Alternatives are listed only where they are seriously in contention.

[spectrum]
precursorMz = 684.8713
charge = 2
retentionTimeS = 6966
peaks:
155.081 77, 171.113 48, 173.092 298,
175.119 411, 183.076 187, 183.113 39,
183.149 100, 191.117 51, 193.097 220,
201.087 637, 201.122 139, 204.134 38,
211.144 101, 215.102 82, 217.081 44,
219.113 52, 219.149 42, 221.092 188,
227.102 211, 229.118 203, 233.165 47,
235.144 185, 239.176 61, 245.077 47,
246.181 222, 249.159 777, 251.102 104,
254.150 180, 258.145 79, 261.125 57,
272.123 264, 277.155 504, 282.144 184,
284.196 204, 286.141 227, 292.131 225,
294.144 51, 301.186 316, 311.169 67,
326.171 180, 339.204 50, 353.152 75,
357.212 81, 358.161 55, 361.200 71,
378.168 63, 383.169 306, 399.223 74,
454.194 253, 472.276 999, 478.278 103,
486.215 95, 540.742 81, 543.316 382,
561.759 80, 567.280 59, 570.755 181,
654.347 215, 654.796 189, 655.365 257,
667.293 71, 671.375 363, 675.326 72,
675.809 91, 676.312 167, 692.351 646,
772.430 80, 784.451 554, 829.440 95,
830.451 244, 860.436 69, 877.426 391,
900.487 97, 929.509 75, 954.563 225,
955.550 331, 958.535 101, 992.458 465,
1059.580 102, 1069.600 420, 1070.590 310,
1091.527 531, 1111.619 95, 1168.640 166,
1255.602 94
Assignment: EAVDGLLQAPEVK (low) / EAVDGLIQAPEVK (low)
The sequence fits with Ile and with Leu.
Matched peaks for the leading candidate:
* 173.092 = a_2
* 183.076 = b_2-18
* 201.087 = b_2
* 246.181 = y_2
* 272.123 = int(VDG)
* 282.144 = b_3-18
* 284.196 = int(GLL)
* 286.141 = int(AVD)
* 326.171 = int(PEV)
* 357.212 = y_3-18
* 399.223 = int(DGLL)
* 454.194 = b_5-18
* 472.276 = y_4
* 543.316 = y_5
* 567.280 = b_6-18
* 654.347 = y_6-17
* 671.375 = y_6
* 784.451 = y_7
* 954.563 = y_9
* 1069.600 = y_10
* 1168.640 = y_11
Probable co-eluting peptide: IYVDGQPYAWR [z=2] - y_1 175.119, b_2 277.155, y_2 361.200, y_5 692.351, y_7 877.426, y_8 992.458, y_9 1091.527

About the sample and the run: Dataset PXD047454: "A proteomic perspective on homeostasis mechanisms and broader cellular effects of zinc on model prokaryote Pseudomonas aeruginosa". Species: Pseudomonas aeruginosa PAO1. Conditions of this sample: material: cells; medium: M9 minimal medium; time: 16 h (mid-log phase). Digestion was done with trypsin. MS/MS acquired on Q Exactive.